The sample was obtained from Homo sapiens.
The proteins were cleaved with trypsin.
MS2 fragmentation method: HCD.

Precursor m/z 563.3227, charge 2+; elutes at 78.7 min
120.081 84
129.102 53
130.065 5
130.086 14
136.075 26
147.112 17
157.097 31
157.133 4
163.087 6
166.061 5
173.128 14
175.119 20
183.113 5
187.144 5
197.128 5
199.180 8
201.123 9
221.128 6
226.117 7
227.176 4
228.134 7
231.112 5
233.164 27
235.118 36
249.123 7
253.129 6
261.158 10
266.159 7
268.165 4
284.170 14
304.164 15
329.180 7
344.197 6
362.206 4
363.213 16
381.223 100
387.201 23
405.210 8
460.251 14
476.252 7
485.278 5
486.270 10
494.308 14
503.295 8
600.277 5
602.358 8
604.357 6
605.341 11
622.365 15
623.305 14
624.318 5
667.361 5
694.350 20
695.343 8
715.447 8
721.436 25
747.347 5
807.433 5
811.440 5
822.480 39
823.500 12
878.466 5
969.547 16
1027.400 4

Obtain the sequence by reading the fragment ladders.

In neutral form, the 2+ precursor at m/z 563.3227 has a mass of 1124.631 Da.

Series: y; read from: C-terminus; start: water plus a proton (19.018):
y1 147.112: +128.094 = K
y2 284.170: +137.058 = H
y3 381.223: +97.053 = P
y4 494.308: +113.085 = L/I
y5 622.365: +128.057 = Q
y6 721.436: +99.071 = V
y7 822.480: +101.044 = T
y8 969.547: +147.067 = F
Step from the last y ion to MH+: 156.09 = perhaps R, or G + V (order unknown)

b ladder (N-terminus first), start = proton (1.007):
b ion 157.097: +156.090 = perhaps R, or G + V (order unknown)
b ion 304.164: +147.067 = F
b ion 405.210: +101.046 = T

Result: (156.090 Da)FTVQLPHK, incomplete where a mass is shown. Leu and Ile weigh the same, so both are written L.

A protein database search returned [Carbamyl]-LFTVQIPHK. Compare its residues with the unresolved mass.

Gap 156.090 -> [Carbamyl]-L (156.090)
Its calculated mass is 1124.634 Da, and the precursor gives 1124.631.

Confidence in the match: almost certain, 99%
Assigned peaks:
y1+	147.112
y2+	284.170
y3+	381.223
y4+	494.308
y5+	622.365
y6+	721.436
y7+	822.480
y8+	969.547
y8++	485.278
b1+	157.097
b2+	304.164
b3+	405.210
y1-NH3+	130.086
y2-H2O+	266.159
y3-H2O+	363.213
y5-NH3+	605.341
b3-H2O+	387.201
b4-H2O+	486.270
a1+	129.102
internal TV-CO	173.128
internal TV-H2O	183.113
internal TV	201.123
internal FT-CO	221.128
internal VQ	228.134
internal FT-H2O	231.112
internal PH	235.118
internal FT	249.123
internal TVQ	329.180
immonium F	120.081